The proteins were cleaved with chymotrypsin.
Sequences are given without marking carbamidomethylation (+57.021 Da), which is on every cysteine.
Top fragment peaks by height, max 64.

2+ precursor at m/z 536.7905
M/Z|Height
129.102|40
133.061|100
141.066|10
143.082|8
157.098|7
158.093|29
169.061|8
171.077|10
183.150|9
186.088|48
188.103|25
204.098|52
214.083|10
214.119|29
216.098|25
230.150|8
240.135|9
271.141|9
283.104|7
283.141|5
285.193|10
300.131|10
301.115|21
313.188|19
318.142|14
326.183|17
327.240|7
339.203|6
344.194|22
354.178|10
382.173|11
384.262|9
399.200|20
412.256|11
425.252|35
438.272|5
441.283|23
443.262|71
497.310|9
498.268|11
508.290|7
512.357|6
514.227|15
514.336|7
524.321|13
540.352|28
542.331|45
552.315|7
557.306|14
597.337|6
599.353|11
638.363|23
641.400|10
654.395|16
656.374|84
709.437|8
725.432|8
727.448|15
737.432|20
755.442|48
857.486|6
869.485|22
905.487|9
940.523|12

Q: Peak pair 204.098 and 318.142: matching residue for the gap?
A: Here the gap is 114.044, a match for asparagine (N) with its residue mass of 114.043.

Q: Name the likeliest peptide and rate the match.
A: {"NTKVVGGVNAN": "high"}

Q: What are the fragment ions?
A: 133.06 y1; 204.10 y2; 318.14 y3; 857.49 y9; 216.10 b2; 344.19 b3; 443.26 b4; 542.33 b5; 599.35 b6; 656.37 b7; 755.44 b8; 869.49 b9; 940.52 b10; 186.09 y2-H2O; 300.13 y3-H2O; 301.12 y3-NH3; 399.20 y4-H2O; 514.23 y6-NH3; 326.18 b3-H2O; 425.25 b4-H2O; 524.32 b5-H2O; 638.36 b7-H2O; 737.43 b8-H2O; 188.10 a2; 514.34 a5; 727.45 a8; 129.10 internal-VG-CO; 157.10 internal-VG; 214.12 internal-VN; 230.15 internal-TK; 271.14 internal-GVN; 313.19 internal-VVGG; 327.24 internal-KVV; 384.26 internal-KVVG

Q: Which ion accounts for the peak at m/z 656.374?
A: Ion b7 is the peak at m/z 656.374: the first 7 residues (NTKVVGG), charge 1+.

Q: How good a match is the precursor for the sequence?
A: By calculation the m/z is 536.7909, which means an error of -0.8 ppm.

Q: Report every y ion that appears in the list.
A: y1, y2, y3 and y9.

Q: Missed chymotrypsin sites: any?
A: None were missed.